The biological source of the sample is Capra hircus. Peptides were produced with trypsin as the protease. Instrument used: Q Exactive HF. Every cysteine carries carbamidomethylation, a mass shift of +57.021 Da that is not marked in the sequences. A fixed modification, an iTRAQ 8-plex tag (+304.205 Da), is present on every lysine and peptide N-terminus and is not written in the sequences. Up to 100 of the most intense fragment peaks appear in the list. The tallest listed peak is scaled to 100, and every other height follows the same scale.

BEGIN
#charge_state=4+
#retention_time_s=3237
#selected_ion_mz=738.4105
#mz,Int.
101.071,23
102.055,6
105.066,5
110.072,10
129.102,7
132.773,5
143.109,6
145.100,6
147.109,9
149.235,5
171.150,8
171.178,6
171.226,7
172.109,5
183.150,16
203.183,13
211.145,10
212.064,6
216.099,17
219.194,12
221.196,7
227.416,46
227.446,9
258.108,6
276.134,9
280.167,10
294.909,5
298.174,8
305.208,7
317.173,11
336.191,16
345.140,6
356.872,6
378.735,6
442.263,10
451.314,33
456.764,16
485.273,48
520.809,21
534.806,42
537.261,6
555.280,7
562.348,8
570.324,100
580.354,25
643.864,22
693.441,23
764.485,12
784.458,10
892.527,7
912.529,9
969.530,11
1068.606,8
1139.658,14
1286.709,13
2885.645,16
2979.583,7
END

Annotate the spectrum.
y(1) +K 451.314; y(2) +E 580.354; y(3) +L 693.441; y(4) +A 764.485; y(5) +Q 892.527; b(1) +H 442.263; b(2) +Q 570.324; b(3)++ +T 336.191; b(4) +L 784.458; b(5) +Q 912.529; b(5)++ 456.764; b(6) +G 969.530; b(6)++ 485.273; b(7) +V 1068.606; b(7)++ 534.806; b(8) +A 1139.658; b(9) +F 1286.709; b(9)++ 643.864; y(2)-H2O 562.348; int PI-CO 183.150; int PI 211.145; int SQ 216.099; int QE 258.108; int FQ 276.134; int PIS 298.174; int SQE 345.140; Imm-Q 101.071; Imm-E 102.055; Imm-H 110.072; intact tag 305.208

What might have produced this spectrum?
HQTLQGVAFPISQEAFQALEK (0.99)

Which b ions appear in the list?
b1, b2, b3, b4, b5, b6, b7, b8 and b9.